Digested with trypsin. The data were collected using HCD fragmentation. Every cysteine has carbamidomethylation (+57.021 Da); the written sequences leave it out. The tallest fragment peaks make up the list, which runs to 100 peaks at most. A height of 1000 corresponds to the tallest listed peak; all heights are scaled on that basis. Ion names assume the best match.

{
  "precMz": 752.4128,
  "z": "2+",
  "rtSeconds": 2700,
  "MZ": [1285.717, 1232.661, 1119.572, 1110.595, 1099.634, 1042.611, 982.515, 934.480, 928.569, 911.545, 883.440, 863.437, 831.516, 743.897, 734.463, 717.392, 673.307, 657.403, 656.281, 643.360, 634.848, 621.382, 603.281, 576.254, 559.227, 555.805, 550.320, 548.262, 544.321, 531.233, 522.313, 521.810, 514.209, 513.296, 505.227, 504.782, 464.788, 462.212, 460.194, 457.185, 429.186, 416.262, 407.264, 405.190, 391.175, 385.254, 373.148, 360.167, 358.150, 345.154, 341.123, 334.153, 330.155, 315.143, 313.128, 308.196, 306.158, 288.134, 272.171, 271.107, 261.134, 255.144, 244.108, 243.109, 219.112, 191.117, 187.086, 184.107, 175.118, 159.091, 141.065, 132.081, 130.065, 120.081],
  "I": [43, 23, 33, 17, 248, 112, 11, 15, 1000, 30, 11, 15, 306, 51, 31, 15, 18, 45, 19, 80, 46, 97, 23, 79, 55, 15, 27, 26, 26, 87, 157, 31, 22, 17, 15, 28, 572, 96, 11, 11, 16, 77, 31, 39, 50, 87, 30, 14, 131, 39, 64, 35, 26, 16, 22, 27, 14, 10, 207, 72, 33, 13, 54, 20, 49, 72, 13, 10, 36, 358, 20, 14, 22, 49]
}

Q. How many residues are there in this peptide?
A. Length: 13 residues.

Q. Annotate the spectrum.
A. imm F = 120.081 | imm W = 159.091 | y1 = 175.118 | a2 = 191.117 | b2 = 219.112 | int(WG) = 244.108 | y2-NH3 = 255.144 | y2 = 272.171 | int(FW-CO) = 306.158 | int(PPI) = 308.196 | int(FW) = 334.153 | int(WGN) = 358.150 | y3 = 385.254 | int(FWG) = 391.175 | b3 = 405.190 | int(PPIV) = 407.264 | y7^2+ = 416.262 | b4 = 462.212 | y8^2+ = 464.788 | y9-NH3^2+ = 513.296 | y9^2+ = 521.810 | y4 = 522.313 | int(PPIVH) = 544.321 | a5 = 548.262 | y10^2+ = 550.320 | b5-NH3 = 559.227 | b5 = 576.254 | y5 = 621.382 | y11-NH3^2+ = 634.848 | y11^2+ = 643.360 | b6-NH3 = 656.281 | int(PPIVHI) = 657.403 | b6 = 673.307 | y6 = 734.463 | prec-NH3^2+ = 743.897 | y7 = 831.516 | b8 = 883.440 | y8-NH3 = 911.545 | y8 = 928.569 | b9 = 982.515 | y9 = 1042.611 | y10 = 1099.634 | b10 = 1119.572 | b11 = 1232.661 | y11 = 1285.717

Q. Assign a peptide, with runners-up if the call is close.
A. AFWGNPPIVHIPR - almost certain

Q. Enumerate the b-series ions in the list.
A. b2, b3, b4, b5, b6, b8, b9, b10 and b11.

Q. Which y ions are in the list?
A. y1, y2, y3, y4, y5, y6, y7, y8, y9, y10 and y11.

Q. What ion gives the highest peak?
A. The ion y8 accounts for m/z 928.569: the last 8 residues (PPIVHIPR), charge 1+.